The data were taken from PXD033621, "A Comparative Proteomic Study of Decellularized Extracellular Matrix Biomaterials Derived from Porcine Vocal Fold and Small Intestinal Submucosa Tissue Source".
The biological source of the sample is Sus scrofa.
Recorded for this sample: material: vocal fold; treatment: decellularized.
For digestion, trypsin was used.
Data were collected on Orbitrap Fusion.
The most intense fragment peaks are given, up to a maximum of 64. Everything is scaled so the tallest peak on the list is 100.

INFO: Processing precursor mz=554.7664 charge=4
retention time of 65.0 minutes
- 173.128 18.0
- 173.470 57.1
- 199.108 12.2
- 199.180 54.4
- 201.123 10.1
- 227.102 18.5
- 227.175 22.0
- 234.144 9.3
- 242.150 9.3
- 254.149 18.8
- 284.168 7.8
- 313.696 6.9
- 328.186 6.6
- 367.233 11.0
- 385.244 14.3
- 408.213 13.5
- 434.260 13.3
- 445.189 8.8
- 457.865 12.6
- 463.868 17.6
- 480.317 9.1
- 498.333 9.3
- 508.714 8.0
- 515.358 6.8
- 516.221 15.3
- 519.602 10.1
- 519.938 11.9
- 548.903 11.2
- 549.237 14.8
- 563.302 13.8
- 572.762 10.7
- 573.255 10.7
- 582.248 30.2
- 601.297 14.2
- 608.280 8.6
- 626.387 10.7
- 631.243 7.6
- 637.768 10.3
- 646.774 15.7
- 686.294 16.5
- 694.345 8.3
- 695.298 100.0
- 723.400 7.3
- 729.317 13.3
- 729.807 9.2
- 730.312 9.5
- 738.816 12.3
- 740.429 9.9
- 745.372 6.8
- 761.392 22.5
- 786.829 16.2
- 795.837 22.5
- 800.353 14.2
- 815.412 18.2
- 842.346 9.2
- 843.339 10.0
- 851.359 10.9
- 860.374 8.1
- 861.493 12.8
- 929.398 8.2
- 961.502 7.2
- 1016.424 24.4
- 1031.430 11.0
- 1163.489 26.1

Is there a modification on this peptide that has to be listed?
Yes, the peptide carries carboxymethylation on C17.

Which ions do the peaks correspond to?
m/z 284.17: y2
m/z 445.19: y3
m/z 582.25: y4
m/z 729.32: y5
m/z 800.35: y6
m/z 929.40: y7
m/z 1016.42: y8
m/z 508.71: y8^2
m/z 1163.49: y9
m/z 646.77: y10^2
m/z 695.30: y11^2
m/z 463.87: y11^3
m/z 738.82: y12^2
m/z 795.84: y13^2
m/z 227.18: b2
m/z 385.24: b4
m/z 498.33: b5
m/z 626.39: b6
m/z 740.43: b7
m/z 573.26: y9-H2O^2
m/z 637.77: y10-H2O^2
m/z 686.29: y11-H2O^2
m/z 729.81: y12-H2O^2
m/z 730.31: y12-NH3^2
m/z 786.83: y13-H2O^2
m/z 851.36: y14-NH3^2
m/z 367.23: b4-H2O
m/z 480.32: b5-H2O
m/z 723.40: b7-NH3
m/z 199.18: a2
m/z 199.11: internal-PE-CO
m/z 227.10: internal-PE
m/z 242.15: internal-LQ

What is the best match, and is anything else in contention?
1. IIGTLQNSPEFSEAFHC[Carboxymethyl]HK (confidence 0.99)

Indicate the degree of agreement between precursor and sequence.
The theoretical value, m/z 554.7665, yields a relative error of -0.1 ppm.

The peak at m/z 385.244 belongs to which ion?
The peak at m/z 385.244 comes from b4, that is, the first 4 residues (IIGT), charge 1+.